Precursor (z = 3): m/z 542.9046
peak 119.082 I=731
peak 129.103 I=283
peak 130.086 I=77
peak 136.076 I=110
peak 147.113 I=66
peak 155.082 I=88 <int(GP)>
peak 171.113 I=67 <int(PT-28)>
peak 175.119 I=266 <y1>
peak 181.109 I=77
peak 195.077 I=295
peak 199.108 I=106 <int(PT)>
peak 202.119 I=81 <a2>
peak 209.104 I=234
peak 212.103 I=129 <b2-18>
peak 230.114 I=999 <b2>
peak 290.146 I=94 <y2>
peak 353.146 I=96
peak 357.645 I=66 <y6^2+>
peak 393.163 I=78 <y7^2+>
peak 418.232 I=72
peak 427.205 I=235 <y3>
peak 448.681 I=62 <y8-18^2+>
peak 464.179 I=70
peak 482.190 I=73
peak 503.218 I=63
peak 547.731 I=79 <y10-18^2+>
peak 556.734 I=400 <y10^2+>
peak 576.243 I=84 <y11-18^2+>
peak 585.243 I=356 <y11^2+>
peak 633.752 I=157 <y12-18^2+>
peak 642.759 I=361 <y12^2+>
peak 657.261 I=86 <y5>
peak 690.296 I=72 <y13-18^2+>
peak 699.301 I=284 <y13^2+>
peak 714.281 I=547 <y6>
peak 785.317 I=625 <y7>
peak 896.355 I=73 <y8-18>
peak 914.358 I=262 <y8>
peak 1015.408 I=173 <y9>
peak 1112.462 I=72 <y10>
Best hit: TQLDGPTEAGDDHDR
Match confidence: 99%
Lower-ranked matches: -
Matched intensity: 72%
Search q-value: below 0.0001
Source protein: Polyketide cyclase (GPY51_03975, A0A6L9JJG7)
Position in protein: 119-133
Species: Photorhabdus laumondii

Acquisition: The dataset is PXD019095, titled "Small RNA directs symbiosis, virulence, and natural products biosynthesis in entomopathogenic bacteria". The sample originates from Photorhabdus laumondii. Peptides were produced with trypsin as the protease. Recorded on Q Exactive.